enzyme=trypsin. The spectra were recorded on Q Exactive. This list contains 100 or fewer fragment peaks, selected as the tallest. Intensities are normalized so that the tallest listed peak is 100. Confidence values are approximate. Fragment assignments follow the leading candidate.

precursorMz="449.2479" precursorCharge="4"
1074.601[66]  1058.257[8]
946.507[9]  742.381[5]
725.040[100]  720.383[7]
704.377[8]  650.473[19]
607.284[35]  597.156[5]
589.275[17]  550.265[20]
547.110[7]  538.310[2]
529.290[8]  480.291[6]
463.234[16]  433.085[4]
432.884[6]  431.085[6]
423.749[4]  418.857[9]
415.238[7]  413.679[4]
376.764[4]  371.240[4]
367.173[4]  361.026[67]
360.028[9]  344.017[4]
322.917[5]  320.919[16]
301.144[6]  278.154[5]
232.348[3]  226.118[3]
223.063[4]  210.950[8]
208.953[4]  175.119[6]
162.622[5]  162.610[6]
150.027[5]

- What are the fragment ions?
  278.154 (y2 +MK); 463.234 (y4 +GQ); 550.265 (y5 +S); 607.284 (y6 +G); 720.383 (y7 +I); 371.240 (b3 +KNK); 423.749 (b7(2+)); 480.291 (b8(2+) +L); 1074.601 (b9 +D); 589.275 (y6-H2O); 226.118 (b2-NH3); 415.238 (b7-NH3(2+)); 529.290 (b9-NH3(2+))

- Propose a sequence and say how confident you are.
    KNKPHIQLDIGSGQMK - confident, 99%

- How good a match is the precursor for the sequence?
  The theoretical value, m/z 449.2477, yields a relative error of +0.4 ppm.

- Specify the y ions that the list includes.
  y2, y4, y5, y6 and y7.

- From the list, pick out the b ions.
  b3, b7, b8 and b9.

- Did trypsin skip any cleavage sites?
  Yes, 1; the enzyme did not cut after K1.